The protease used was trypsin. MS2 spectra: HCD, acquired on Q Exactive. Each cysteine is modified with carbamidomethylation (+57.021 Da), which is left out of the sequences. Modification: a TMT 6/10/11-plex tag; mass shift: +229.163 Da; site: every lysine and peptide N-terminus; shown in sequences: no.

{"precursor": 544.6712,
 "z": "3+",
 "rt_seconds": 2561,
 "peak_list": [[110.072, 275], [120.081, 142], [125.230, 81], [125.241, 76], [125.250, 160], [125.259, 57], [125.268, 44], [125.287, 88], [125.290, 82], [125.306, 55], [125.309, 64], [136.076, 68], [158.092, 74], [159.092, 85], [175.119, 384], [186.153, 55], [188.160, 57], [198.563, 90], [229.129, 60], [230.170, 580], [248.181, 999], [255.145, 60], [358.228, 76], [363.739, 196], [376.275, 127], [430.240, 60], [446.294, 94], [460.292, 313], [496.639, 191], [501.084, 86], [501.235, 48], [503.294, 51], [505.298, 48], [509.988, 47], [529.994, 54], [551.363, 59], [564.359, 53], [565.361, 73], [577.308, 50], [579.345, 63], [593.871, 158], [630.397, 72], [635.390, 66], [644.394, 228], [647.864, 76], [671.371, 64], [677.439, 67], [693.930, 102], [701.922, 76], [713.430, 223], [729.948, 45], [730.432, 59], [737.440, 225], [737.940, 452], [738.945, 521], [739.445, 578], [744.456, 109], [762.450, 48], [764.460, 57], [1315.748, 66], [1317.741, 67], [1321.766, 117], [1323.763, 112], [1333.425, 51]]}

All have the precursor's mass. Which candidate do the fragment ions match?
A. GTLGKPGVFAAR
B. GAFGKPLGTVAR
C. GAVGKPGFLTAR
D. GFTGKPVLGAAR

Candidate B, GAFGKPLGTVAR. Matched b and y ions stand at 2 for A, 11 for B, 4 for C and 2 for D.

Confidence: 99%
Fragment assignments: 120.081 -> immonium F, 158.092 -> y1-17, 175.119 -> y1, 229.129 -> y2-17, 230.170 -> whole tag, 358.228 -> b2, 460.292 -> b5^2+, 503.294 -> y5, 505.298 -> b3, 564.359 -> y9^2+, 565.361 -> b7^2+, 593.871 -> b8^2+, 635.390 -> b9-18^2+, 644.394 -> b9^2+, 693.930 -> b10^2+, 713.430 -> y7